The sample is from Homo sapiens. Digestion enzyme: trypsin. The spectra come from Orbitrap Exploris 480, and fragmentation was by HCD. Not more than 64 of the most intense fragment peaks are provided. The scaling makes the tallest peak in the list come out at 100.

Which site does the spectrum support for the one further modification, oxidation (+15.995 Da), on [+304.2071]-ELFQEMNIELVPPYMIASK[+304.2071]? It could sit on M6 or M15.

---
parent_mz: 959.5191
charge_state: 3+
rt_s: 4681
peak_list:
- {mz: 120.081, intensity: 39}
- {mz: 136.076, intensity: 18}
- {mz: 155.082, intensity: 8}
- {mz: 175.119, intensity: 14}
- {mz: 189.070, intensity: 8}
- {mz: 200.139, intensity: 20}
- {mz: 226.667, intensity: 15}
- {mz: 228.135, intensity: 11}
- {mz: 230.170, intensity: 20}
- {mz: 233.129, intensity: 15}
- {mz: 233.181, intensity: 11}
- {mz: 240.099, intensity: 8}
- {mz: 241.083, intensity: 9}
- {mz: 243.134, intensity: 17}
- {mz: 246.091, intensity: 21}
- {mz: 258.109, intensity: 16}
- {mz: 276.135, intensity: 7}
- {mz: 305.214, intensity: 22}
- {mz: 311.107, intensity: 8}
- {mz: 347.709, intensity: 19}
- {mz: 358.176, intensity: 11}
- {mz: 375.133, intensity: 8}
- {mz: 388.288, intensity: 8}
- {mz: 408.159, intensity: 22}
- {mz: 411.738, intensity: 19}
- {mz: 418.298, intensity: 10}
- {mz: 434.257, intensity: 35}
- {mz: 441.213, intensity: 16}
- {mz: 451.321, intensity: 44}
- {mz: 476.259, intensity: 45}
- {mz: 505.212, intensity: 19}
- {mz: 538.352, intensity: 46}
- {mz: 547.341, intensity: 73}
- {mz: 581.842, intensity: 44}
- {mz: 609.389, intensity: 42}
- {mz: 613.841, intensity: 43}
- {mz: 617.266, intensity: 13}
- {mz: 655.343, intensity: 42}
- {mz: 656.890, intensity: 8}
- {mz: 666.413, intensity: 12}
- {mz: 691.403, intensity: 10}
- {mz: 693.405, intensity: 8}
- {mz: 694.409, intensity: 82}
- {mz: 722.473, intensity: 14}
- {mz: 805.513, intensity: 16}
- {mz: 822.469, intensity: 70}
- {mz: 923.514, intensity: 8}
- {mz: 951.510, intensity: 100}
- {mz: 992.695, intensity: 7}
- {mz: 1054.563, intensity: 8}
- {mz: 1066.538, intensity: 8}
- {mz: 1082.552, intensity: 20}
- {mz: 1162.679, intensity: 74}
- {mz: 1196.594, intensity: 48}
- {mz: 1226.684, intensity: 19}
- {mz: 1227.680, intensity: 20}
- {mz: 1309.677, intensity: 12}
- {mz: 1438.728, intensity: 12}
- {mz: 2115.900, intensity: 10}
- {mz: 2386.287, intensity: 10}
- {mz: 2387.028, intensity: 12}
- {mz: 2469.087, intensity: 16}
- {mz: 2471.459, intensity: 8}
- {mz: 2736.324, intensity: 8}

Take y8++ at 613.841, b6+ at 1082.552 and b7+ at 1196.594: this evidence fits M15 and not M6. The site is M15, that is, [+304.2071]-ELFQEMNIELVPPYM[+15.9949]IASK[+304.2071].

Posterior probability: 99%
Peak identities: b5+ 951.510 | b3+ 694.409 | y8-CH4SO+ 1162.679 | b2+ 547.341 | b4+ 822.469 | b7+ 1196.594 | y2+ 538.352 | y8-CH4SO++ 581.842 | y1+ 451.321 | y8++ 613.841 | y3+ 609.389 | imm F 120.081 | b1+ 434.257 | int PYM[+15.9949] 408.159 | cleaved tag 305.214 | int MN 246.091 | y8+ iso1 1227.680 | b6+ 1082.552 | int NI-CO 200.139 | y8+ 1226.684 | int PPYM[+15.9949] 505.212 | imm Y 136.076 | int IE 243.134 | int QE 258.109 | y5-CH4SO+ 805.513 | y4+ 722.473 | b9+ 1438.728 | a3+ 666.413 | b8+ 1309.677 | int PPY 358.176 | int NI 228.135 | a5+ 923.514 | int EMN 375.133 | a6+ 1054.563 | int QE-H2O 240.099 | int YM[+15.9949] 311.107 | int FQ 276.135